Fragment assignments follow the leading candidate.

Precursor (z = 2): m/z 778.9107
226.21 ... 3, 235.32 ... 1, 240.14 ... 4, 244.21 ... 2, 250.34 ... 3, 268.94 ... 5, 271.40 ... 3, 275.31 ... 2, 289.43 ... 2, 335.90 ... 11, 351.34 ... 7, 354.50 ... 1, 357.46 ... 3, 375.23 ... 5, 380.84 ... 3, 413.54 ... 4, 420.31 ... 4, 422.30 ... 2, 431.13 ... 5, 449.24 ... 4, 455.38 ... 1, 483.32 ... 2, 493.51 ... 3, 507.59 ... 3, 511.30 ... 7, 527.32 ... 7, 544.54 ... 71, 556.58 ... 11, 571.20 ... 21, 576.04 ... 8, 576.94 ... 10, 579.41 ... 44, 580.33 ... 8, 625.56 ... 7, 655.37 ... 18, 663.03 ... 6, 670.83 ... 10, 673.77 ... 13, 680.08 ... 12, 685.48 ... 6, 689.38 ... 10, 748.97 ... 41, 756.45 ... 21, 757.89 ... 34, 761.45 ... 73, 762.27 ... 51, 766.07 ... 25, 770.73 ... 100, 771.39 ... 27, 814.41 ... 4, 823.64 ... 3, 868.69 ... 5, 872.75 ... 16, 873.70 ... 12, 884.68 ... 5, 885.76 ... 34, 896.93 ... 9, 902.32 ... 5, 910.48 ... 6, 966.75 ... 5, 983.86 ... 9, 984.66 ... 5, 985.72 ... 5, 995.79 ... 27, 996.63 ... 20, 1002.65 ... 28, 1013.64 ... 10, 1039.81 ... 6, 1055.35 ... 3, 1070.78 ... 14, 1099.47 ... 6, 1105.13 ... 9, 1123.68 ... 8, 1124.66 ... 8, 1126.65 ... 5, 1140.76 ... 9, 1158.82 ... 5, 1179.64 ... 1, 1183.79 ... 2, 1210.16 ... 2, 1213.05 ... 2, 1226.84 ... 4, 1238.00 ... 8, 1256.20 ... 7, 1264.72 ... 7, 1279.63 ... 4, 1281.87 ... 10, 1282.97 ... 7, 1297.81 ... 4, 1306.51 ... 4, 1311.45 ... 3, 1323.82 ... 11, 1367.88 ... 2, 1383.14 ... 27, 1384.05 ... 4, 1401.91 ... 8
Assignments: 544.54 -> y4, 673.77 -> y5, 872.75 -> y7, 579.41 -> y9^2, 271.40 -> b3, 556.58 -> b5, 685.48 -> b6, 756.45 -> b7, 884.68 -> b8, 1013.64 -> b9, 1126.65 -> b10, 1383.14 -> b12, 413.54 -> y3-H2O, 983.86 -> y8-H2O, 1140.76 -> y9-NH3, 670.83 -> y11-H2O^2, 995.79 -> b9-H2O, 1226.84 -> a11, 996.63 -> b9-H2O iso1, 1384.05 -> b12 iso1
Possible peptides:
#1 AQAEREAKELQQR (prob. 99%)
Modifications: none
Elemental formula: C63H109N23O23
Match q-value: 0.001
Protein match: Plectin (PLEC, Q15149)
Protein positions: 1521-1533
Species: Homo sapiens
Stretches of unproven order: A1-A3

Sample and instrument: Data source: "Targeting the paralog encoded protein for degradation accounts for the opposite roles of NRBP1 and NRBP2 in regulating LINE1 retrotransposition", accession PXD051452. Sample origin: Homo sapiens. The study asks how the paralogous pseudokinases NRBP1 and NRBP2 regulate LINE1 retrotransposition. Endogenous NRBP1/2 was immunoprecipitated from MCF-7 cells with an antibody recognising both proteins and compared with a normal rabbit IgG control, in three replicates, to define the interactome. Recorded for this sample: strain: MCF-7; material: cells; extract: immunoprecipitate, in-gel trypsin digest. Proteins were proteolysed with trypsin. MS2 resolution: low (0.5 m/z tolerance).